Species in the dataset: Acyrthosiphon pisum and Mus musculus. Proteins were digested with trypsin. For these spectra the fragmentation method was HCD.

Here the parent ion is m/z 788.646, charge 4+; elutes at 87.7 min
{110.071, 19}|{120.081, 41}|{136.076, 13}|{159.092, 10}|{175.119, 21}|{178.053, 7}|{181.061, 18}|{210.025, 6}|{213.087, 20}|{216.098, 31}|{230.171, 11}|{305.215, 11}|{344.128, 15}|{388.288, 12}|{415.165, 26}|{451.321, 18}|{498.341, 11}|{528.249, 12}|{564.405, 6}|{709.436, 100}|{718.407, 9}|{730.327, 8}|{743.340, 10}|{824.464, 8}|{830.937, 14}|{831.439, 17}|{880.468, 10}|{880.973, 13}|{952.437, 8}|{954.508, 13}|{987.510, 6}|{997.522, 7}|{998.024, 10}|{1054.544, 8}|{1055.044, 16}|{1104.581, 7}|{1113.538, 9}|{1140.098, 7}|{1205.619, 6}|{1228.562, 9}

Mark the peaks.
y1 +R (175.119); y4 +PLI (498.341); y6 +PN (709.436); y7 +D (824.464); y9 +C(cam)E (1113.538); y10 +D (1228.562); y11++ +K(tmtpro) (830.937); y12++ +V (880.468); y14++ +SF (997.522); y15++ +N (1054.544); b2 +SQ (216.098); b7 (743.340); internal PD (213.087); internal PDM (344.128); internal PDMA (415.165); internal PDMAI (528.249); Imm-F (120.081); intact tag (305.215); y11++ M+1 (831.439); y12++ M+1 (880.973); y14++ M+1 (998.024); y15++ M+1 (1055.044)

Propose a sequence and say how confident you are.
SQPDMAIMAVNSFVK(tmtpro)DC(cam)EDPNPLIR
Estimated confidence: 99%
Also possible: none